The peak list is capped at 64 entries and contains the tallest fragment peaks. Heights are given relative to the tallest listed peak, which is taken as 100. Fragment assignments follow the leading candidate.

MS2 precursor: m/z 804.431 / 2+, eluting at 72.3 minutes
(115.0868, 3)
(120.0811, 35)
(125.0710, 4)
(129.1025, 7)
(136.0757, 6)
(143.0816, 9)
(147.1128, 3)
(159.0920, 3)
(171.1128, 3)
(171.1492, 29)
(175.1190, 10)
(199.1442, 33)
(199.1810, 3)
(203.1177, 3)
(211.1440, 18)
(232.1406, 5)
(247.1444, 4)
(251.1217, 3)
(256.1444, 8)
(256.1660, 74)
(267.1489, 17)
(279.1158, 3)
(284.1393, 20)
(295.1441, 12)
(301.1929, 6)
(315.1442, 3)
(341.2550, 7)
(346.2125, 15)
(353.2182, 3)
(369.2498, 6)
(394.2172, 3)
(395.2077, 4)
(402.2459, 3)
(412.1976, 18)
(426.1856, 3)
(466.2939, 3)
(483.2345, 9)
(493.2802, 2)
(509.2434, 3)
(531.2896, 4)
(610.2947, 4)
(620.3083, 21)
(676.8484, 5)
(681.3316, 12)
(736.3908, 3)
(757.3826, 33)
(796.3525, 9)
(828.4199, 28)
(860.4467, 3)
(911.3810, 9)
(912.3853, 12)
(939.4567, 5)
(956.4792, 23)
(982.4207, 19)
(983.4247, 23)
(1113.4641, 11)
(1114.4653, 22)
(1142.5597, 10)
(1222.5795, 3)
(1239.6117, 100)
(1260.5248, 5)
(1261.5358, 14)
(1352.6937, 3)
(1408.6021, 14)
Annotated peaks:
175.1190: y1 +R
402.2459: y3 +VQ
531.2896: y4 +E
757.3826: y6 +PE
828.4199: y7 +A
956.4792: y8 +Q
1142.5597: y9 +W
1239.6117: y10 +P
620.3083: y10^2
1352.6937: y11 +L
676.8484: y11^2
143.0816: b2 +AA
256.1660: b3 +L
369.2498: b4 +L
939.4567: y8-NH3
1222.5795: y10-NH3
125.0710: b2-H2O
115.0868: a2
341.2550: a4
211.1440: int. LP
256.1444: int. PW-CO
284.1393: int. PW
315.1442: int. WQ
412.1976: int. PWQ
483.2345: int. PWQA
159.0920: imm(W)
Putative IDs:
1. AALLPWQAPEEVQR - 99%
Modified residues: none; Molecular formula: C73H114N20O21; Monoisotopic mass: 1606.8467 Da; Matched intensity: 54%; Bonds covered: 10 of 13; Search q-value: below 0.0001; From protein: Heat shock protein 70 family protein (MXAN_5322, Q1D1K1); Organism: Myxococcus xanthus; Measured neutral mass: 1606.847 Da; Stretches of unproven order: P9-E10, V12-Q13
Further peaks fit a co-eluting peptide: VVFFMADDATNYGR [z=2] - b2 199.1442, y2 232.1406, b3 346.2125, b4 493.2802, y4 509.2434, y5 610.2947, y6 681.3316, y8 911.3810, y9 982.4207, y10 1113.4641, y11 1260.5248

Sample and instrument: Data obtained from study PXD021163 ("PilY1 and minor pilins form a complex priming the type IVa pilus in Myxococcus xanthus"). organism=Myxococcus xanthus DK 1622. The sample: strain: DK1622 derivative. Enzyme: trypsin. Data were collected on Q Exactive.